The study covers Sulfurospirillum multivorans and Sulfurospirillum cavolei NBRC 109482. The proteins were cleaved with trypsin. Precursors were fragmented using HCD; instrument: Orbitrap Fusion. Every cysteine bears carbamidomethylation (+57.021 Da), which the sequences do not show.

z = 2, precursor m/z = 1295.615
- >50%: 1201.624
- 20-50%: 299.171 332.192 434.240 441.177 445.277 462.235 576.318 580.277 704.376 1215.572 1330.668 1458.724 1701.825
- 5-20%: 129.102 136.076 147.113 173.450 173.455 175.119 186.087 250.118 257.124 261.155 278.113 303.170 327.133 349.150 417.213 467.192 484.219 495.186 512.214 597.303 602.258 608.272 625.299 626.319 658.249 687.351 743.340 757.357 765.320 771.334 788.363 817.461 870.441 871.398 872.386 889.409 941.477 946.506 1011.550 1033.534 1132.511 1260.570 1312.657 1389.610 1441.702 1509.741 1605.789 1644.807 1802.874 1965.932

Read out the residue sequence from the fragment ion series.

For the precursor at m/z 1295.615 in charge state 2+, the neutral mass is 2589.215 Da.

y ions read from the C-terminal end; the starting point is water plus a proton (19.018):
y1 147.113: +128.095 = K
y2 261.155: +114.042 = N
y3 332.192: +71.037 = A
y4 445.277: +113.085 = L/I
y5 576.318: +131.041 = M
y6 704.376: +128.058 = Q
y7 817.461: +113.085 = L/I
y8 946.506: +129.045 = E
y9 1033.534: +87.028 = S
y11 1201.624: +168.090 = a gap, perhaps A + P
y12 1330.668: +129.044 = E
y13 1458.724: +128.056 = Q
y14 1644.807: +186.083 = W
y15 1701.825: +57.018 = G
y16 1802.874: +101.049 = T
y17 1965.932: +163.058 = Y
Last y ion to whole peptide (MH+): 624.29 = residues left unassigned

The b-ion series, read from the N-terminus, with a start of 1.007 (one proton):
b ion 299.171: +298.164 = residues left unassigned
b ion 462.235: +163.064 = Y
b ion 625.299: +163.064 = Y
b ion 788.363: +163.064 = Y
b ion 889.409: +101.046 = T
b ion 1132.511: +243.102 = a gap, perhaps D + K, or D + Q, or E + N, or G + W
b ion 1260.570: +128.059 = Q
b ion 1389.610: +129.040 = E

Partial sequence: <gap 298.164>YYYTGWQE<gap 168.090>SELQMLANK. Leu and Ile weigh the same, so both are written L.

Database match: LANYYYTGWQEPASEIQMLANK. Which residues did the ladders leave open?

- LAN: calculated 298.164, observed 298.164
- PA: calculated 168.090, observed 168.090
Whole peptide: calculated 2589.221 Da, measured 2589.215.

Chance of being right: 0.99
Explained peaks:
1201.624 y11
1330.668 y12
332.192 y3
299.171 b3
462.235 b4
704.376 y6
445.277 y4
576.318 y5
1458.724 y13
434.240 a4
1701.825 y15
441.177 internal NYY
261.155 y2
625.299 b5
1802.874 y16
597.303 a5
136.076 immonium Y
1441.702 y13-NH3
1033.534 y9
817.461 y7
327.133 internal YY
1644.807 y14
349.150 internal ANY
788.363 b6
129.102 y1-H2O
687.351 y6-NH3
278.113 internal NY
608.272 b5-NH3
250.118 internal NY-CO
512.214 internal ANYY
946.506 y8
1132.511 b9
889.409 b7
771.334 b6-NH3
626.319 internal PASEIQ
1389.610 b11
871.398 b7-H2O
1965.932 y17
1260.570 b10
1312.657 y12-H2O
147.113 y1
872.386 b7-NH3
186.087 internal AN